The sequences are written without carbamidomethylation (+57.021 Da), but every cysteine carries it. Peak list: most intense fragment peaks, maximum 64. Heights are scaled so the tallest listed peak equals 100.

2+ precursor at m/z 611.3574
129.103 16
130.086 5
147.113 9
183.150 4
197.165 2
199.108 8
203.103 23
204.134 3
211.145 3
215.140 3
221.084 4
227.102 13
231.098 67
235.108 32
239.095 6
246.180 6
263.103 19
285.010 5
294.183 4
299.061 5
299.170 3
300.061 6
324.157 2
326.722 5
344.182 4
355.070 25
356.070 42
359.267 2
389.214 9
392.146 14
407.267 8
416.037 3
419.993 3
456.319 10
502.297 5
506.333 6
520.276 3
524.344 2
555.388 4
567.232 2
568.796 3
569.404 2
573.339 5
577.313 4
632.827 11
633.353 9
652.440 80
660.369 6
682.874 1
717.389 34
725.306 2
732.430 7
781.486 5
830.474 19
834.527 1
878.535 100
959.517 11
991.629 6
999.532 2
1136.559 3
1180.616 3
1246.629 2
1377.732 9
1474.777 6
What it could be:
- TEIPEPPVIVK (99%)
Bonds covered: 8 of 10
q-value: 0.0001
Protein: Uncharacterized protein LOC113508980 isoform X1 (LOC113508980, A0A7E5X457)
Protein positions: 204-214
Order not fixed by the main ion series: T1-E2, P7-V8
Annotation:
129.103 16 y1-H2O
130.086 5 y1-NH3
147.113 9 y1
183.150 4 internal IP-CO
197.165 2 ?
199.108 8 internal PE-CO
203.103 23 a2
204.134 3 ?
211.145 3 internal IP
215.140 3 ?
221.084 4 ?
227.102 13 internal PE
231.098 67 b2
235.108 32 ?
239.095 6 ?
246.180 6 y2
263.103 19 ?
285.010 5 ?
294.183 4 internal PPV
299.061 5 ?
299.170 3 ?
300.061 6 ?
324.157 2 internal PEP
326.722 5 y6++
344.182 4 b3
355.070 25 ?
356.070 42 ?
359.267 2 y3
389.214 9 ?
392.146 14 ?
407.267 8 internal PPVI
416.037 3 ?
419.993 3 ?
456.319 10 ?
502.297 5 ?
506.333 6 internal PPVIV
520.276 3 internal PEPPV
524.344 2 ?
555.388 4 y5
567.232 2 ?
568.796 3 ?
569.404 2 ?
573.339 5 ?
577.313 4 ?
632.827 11 ?
633.353 9 ?
652.440 80 y6
660.369 6 ?
682.874 1 ?
717.389 34 ?
725.306 2 ?
732.430 7 ?
781.486 5 y7
830.474 19 ?
834.527 1 ?
878.535 100 y8
959.517 11 ?
991.629 6 y9
999.532 2 ?
1136.559 3 ?
1180.616 3 ?
1246.629 2 ?
1377.732 9 ?
1474.777 6 ?

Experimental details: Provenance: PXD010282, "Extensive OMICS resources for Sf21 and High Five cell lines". Organisms in this study: Spodoptera frugiperda and Trichoplusia ni. Sample details: strain: High Five; material: cells; extract: tryptic peptides, high pH reversed-phase prefractionated; method: MaxQuant Andromeda peak list, HCD FTMS. Digestion enzyme: trypsin. Where isotope peaks gave a fragment's charge, it was converted to its singly charged m/z.